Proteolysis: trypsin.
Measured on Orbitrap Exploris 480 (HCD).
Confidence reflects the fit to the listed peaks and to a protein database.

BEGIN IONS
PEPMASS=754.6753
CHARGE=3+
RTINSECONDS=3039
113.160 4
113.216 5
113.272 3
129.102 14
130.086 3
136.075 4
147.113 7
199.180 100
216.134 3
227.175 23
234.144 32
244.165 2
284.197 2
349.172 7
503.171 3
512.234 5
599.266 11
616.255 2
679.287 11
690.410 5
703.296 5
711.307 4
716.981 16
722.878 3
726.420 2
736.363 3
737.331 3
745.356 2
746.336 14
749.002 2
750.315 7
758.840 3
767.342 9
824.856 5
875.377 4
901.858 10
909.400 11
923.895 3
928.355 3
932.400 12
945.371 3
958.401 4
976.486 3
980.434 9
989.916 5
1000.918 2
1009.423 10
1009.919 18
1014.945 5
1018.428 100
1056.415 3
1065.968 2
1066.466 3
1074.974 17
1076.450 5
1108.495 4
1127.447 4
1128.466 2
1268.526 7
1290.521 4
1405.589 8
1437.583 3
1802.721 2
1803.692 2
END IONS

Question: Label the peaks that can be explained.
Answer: y1 = 147.113, y2 = 234.144, y3 = 349.172, y4 = 512.234, y5 = 599.266, y6 = 746.336, y7 = 909.400, y8 = 980.434, y9 = 1108.495, y10 = 1268.526, y11 = 1405.589, y11(2+) = 703.296, y12(2+) = 767.342, y13(2+) = 824.856, y14(2+) = 875.377, y15(2+) = 932.400, y16(2+) = 989.916, y17(2+) = 1018.428, y17(3+) = 679.287, y18(2+) = 1074.974, y18(3+) = 716.981, b2 = 227.175, b3 = 284.197, b13(2+) = 758.840, b17(2+) = 1014.945, y1-H2O = 129.102, y1-NH3 = 130.086, y2-H2O = 216.134, y15-NH3(2+) = 923.895, y17-H2O(2+) = 1009.423, y17-NH3(2+) = 1009.919, y18-H2O(2+) = 1065.968, b9-H2O = 976.486, a2 = 199.180, precursor-NH3(3+) = 749.002, imm Y = 136.075, y18-H2O(2+) iso1 = 1066.466

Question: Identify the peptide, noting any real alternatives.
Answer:
1. IIGDNTDKHC(+57.02)QAYFSYDSK [0.99]